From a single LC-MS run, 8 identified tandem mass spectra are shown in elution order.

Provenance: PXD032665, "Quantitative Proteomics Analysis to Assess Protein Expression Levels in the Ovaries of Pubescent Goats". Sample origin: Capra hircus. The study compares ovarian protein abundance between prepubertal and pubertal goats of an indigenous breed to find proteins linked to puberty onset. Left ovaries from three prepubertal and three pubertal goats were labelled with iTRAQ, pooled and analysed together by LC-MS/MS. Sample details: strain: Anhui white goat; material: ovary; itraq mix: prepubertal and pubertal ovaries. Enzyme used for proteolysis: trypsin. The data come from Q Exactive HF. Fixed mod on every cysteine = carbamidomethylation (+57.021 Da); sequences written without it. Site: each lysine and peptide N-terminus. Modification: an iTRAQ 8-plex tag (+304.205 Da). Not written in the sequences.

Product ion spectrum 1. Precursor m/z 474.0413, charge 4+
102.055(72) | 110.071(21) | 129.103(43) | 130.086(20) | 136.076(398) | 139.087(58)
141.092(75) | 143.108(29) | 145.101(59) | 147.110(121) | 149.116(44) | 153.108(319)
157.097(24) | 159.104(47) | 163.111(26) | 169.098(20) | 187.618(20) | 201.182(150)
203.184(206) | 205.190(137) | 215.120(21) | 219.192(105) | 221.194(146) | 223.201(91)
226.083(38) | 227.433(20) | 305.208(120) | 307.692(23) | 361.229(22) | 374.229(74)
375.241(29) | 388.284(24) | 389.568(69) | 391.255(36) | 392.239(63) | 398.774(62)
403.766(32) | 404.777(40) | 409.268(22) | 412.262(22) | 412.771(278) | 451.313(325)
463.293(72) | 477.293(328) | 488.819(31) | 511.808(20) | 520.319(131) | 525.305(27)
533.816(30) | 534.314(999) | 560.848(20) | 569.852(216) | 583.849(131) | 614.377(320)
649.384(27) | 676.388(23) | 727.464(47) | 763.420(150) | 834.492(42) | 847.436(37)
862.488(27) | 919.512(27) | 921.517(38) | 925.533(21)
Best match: SKENVLYK
ID confidence: 99%
Alternative assignments: none
Annotation: 102.055 = E immonium, 136.076 = Y immonium, 305.208 = tag ion, 307.692 = y2(2+), 392.239 = b1, 403.766 = b2-18(2+), 412.771 = b2(2+), 451.313 = y1, 477.293 = b3(2+), 525.305 = b4-18(2+), 534.314 = b4(2+), 583.849 = b5(2+), 614.377 = y2, 676.388 = int. KEN, 727.464 = y3

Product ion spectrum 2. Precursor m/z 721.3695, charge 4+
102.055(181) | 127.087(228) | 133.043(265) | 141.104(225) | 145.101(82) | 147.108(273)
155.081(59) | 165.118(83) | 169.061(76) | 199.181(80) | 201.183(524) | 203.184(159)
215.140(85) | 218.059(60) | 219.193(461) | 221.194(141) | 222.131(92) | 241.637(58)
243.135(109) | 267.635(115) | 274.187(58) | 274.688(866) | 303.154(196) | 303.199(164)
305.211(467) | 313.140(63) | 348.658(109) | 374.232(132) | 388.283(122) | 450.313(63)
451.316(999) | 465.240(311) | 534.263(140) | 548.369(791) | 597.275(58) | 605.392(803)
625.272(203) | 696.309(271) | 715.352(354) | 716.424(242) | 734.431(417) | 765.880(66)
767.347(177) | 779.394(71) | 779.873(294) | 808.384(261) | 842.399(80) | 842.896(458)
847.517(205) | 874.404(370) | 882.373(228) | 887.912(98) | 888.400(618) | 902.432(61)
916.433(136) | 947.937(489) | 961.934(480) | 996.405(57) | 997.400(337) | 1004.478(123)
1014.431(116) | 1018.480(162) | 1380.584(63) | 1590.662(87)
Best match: CCAADDKEGCFLLEGPK
ID confidence: 99%
Alternative assignments: none
Annotation: 102.055 = E immonium, 127.087 = int. GP-28, 133.043 = C(cam) immonium, 155.081 = int. GP, 215.140 = int. LE-28, 218.059 = int. GC, 243.135 = int. LE, 274.688 = y2(2+), 303.199 = y3(2+), 305.211 = tag ion, 451.316 = y1, 465.240 = b1, 548.369 = y2, 597.275 = a2, 605.392 = y3, 625.272 = b2, 696.309 = b3, 715.352 = b7(2+), 716.424 = y4-18, 734.431 = y4, 767.347 = b4, 779.873 = b8(2+), 808.384 = b9(2+), 847.517 = y5, 882.373 = b5, 888.400 = b10(2+), 961.934 = b11(2+), 997.400 = b6, 1018.480 = b12(2+)

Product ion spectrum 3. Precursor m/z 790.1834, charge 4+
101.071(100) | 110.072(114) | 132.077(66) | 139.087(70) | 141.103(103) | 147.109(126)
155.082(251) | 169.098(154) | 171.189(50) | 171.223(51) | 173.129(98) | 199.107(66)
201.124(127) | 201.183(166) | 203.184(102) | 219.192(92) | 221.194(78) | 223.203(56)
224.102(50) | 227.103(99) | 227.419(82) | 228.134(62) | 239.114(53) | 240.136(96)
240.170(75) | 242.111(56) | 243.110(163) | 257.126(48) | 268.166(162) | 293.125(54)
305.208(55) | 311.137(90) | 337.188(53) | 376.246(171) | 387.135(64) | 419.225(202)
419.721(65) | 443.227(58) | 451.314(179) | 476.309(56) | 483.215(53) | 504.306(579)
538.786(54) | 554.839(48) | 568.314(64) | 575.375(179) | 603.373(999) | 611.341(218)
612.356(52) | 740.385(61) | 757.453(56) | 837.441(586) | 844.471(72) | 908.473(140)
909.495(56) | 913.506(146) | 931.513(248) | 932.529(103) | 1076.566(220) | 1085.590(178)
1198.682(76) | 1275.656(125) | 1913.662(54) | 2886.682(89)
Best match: AQVPGSSPGLLSLSLNQQPAAPECK
ID confidence: 99%
Alternative assignments: none
Annotation: 101.071 = Q immonium, 155.082 = int. PG, 169.098 = int. PA, 173.129 = int. LS-28, 199.107 = int. PE-28, 201.124 = int. LS, 224.102 = int. PGS-18, 227.103 = int. PE, 228.134 = int. QV, 242.111 = int. PGS, 268.166 = int. PGL, 337.188 = int. PAAP, 376.246 = b1, 419.225 = y4(2+), 451.314 = y1, 476.309 = a2, 483.215 = int. PGSSPG, 504.306 = b2, 538.786 = y7(2+), 575.375 = a3, 603.373 = b3, 611.341 = y2, 740.385 = y3, 757.453 = b5, 837.441 = y4, 844.471 = b6, 908.473 = y5, 913.506 = b7-18, 931.513 = b7, 1076.566 = y7, 1085.590 = b9, 1198.682 = b10

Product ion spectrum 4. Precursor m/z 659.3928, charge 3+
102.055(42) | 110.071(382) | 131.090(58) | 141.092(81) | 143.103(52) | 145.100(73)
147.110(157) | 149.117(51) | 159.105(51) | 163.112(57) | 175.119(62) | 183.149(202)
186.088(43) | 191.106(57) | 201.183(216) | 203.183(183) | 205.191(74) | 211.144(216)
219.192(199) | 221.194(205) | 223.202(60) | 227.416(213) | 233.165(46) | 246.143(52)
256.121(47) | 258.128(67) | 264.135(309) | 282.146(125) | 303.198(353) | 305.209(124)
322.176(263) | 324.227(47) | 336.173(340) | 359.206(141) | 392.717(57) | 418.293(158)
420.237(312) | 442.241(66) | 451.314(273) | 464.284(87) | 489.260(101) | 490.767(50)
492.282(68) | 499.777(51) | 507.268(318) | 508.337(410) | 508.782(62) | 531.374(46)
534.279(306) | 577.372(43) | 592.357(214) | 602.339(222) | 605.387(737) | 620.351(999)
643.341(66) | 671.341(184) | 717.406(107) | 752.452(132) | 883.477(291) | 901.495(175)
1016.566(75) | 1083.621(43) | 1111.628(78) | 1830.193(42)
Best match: DSLPPSPLLFPGK
ID confidence: 99%
Alternative assignments: none
Annotation: 183.149 = int. LP-28, 211.144 = int. LP, 282.146 = int. PPS, 303.198 = y3(2+), 305.209 = tag ion, 324.227 = int. PLL, 420.237 = b1, 451.314 = y1, 489.260 = b2-18, 492.282 = int. PPSPL, 507.268 = b2, 508.337 = y2, 592.357 = a3, 602.339 = b3-18, 605.387 = y3, 620.351 = b3, 717.406 = b4, 752.452 = y4, 883.477 = b6-18, 901.495 = b6, 1083.621 = a8, 1111.628 = b8

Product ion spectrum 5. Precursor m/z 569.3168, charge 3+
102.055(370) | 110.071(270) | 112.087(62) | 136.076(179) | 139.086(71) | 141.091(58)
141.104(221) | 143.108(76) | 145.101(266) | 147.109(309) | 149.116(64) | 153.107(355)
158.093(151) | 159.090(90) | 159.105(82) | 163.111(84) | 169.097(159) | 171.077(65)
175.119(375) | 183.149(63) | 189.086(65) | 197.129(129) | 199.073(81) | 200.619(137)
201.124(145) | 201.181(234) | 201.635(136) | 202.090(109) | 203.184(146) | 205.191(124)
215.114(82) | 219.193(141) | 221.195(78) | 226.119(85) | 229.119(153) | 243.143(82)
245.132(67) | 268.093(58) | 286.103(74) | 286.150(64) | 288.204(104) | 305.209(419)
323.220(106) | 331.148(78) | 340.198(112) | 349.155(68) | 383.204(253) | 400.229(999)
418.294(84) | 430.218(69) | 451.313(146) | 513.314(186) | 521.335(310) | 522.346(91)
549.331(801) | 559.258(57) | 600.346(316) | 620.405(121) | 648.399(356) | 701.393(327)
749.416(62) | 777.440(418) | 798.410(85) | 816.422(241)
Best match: PFVELDTSLPAGR
ID confidence: 99%
Alternative assignments: none
Annotation: 102.055 = E immonium, 112.087 = R-17 immonium, 158.093 = y1-17, 169.097 = int. PA, 171.077 = int. TS-18, 175.119 = y1, 189.086 = int. TS, 200.619 = y4(2+), 201.124 = int. SL, 215.114 = y2-17, 226.119 = int. PAG, 229.119 = int. VE, 286.150 = y3-17, 383.204 = y4-17, 400.229 = y4, 513.314 = y5, 521.335 = a2, 549.331 = b2, 600.346 = y6, 620.405 = a3, 648.399 = b3, 701.393 = y7, 777.440 = b4, 798.410 = y8-18, 816.422 = y8

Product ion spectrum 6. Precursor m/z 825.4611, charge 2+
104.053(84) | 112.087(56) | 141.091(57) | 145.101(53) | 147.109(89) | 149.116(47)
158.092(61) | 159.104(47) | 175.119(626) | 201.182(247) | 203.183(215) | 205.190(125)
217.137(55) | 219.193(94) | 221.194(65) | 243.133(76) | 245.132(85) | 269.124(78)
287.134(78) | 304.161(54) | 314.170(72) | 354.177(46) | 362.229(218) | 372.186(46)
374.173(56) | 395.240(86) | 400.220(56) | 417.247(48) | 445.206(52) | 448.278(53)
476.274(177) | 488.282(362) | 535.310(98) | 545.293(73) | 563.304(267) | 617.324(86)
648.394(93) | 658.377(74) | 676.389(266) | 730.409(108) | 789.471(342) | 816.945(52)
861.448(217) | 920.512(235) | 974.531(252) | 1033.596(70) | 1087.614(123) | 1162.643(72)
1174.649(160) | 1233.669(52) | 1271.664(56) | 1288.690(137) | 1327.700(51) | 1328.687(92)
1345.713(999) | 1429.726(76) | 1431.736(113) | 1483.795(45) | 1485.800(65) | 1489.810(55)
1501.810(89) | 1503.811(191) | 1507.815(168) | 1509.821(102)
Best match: GNSIIMLEALER
ID confidence: 99%
Alternative assignments: none
Annotation: 104.053 = M immonium, 112.087 = R-17 immonium, 158.092 = y1-17, 175.119 = y1, 217.137 = int. IM-28, 243.133 = int. LE, 245.132 = int. IM, 287.134 = y2-17, 304.161 = y2, 314.170 = int. LEA, 362.229 = b1, 374.173 = int. MLE, 400.220 = y3-17, 417.247 = y3, 448.278 = a2, 476.274 = b2, 488.282 = y4, 535.310 = a3, 545.293 = b3-18, 563.304 = b3, 617.324 = y5, 648.394 = a4, 658.377 = b4-18, 676.389 = b4, 730.409 = y6, 789.471 = b5, 816.945 = precursor-17(2+), 861.448 = y7, 920.512 = b6, 974.531 = y8, 1033.596 = b7, 1087.614 = y9, 1162.643 = b8, 1174.649 = y10, 1233.669 = b9, 1271.664 = y11-17, 1288.690 = y11

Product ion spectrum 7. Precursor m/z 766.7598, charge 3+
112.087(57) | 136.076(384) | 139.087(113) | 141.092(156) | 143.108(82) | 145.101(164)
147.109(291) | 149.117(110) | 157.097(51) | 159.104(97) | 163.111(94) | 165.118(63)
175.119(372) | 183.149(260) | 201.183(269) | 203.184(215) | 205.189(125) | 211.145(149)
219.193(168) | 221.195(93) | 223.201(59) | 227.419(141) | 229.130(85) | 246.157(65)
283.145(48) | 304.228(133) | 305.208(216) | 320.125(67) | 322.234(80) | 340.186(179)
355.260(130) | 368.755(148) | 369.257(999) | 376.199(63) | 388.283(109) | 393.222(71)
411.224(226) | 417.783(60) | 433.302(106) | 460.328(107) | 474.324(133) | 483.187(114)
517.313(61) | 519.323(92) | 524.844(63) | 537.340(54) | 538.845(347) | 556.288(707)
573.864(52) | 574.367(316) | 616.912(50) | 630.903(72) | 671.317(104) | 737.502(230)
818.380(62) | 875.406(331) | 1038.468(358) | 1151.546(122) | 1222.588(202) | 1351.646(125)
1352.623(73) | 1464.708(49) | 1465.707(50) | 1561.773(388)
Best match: KPLEALYGFDYFAR
ID confidence: 99%
Alternative assignments: none
Annotation: 112.087 = R-17 immonium, 136.076 = Y immonium, 175.119 = y1, 183.149 = int. PL-28, 211.145 = int. PL, 229.130 = y2-17, 246.157 = y2, 320.125 = int. GFD, 340.186 = int. PLE, 369.257 = b1(2+), 376.199 = y3-17, 393.222 = y3, 411.224 = int. PLEA, 417.783 = b2(2+), 474.324 = b3(2+), 483.187 = int. YGFD, 538.845 = b4(2+), 556.288 = y4, 574.367 = b5(2+), 630.903 = b6(2+), 671.317 = y5, 737.502 = b1, 818.380 = y6, 875.406 = y7, 1038.468 = y8, 1151.546 = y9, 1222.588 = y10, 1351.646 = y11, 1464.708 = y12, 1465.707 = y12 isotope, 1561.773 = y13

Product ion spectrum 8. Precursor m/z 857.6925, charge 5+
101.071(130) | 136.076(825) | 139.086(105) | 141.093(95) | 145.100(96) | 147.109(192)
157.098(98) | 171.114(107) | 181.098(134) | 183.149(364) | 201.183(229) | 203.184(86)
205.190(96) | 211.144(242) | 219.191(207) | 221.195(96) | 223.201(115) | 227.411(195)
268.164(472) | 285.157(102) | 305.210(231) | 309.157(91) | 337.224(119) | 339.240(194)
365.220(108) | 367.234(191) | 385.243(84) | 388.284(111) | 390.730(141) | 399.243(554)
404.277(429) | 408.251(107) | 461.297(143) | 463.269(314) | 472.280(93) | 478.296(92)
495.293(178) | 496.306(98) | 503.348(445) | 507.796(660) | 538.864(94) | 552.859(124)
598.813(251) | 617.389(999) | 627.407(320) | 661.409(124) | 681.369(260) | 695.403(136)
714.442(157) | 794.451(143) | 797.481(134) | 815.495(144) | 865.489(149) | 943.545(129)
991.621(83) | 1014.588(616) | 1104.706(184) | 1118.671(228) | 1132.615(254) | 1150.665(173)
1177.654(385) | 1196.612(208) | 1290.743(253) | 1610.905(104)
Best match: VVNPTQAYLPLGVQLSPPKPGPLLPSM(+15.99)ALKDD
ID confidence: 90%
Alternative assignments: none
Annotation: 101.071 = Q immonium, 136.076 = Y immonium, 157.098 = int. GV, 171.114 = int. LG, 183.149 = int. LP-28, 211.144 = int. LP, 268.164 = int. PLG, 285.157 = int. GVQ, 305.210 = tag ion, 365.220 = int. PGPL, 367.234 = int. PLGV, 404.277 = b1, 495.293 = int. PLGVQ, 503.348 = b2, 598.813 = y8(2+), 617.389 = b3, 681.369 = y3, 714.442 = b4, 794.451 = y4, 797.481 = b5-18, 815.495 = b5, 865.489 = y5, 943.545 = b6, 1014.588 = b7, 1132.615 = y8-64, 1150.665 = y16(2+), 1177.654 = b8, 1196.612 = y8, 1290.743 = b9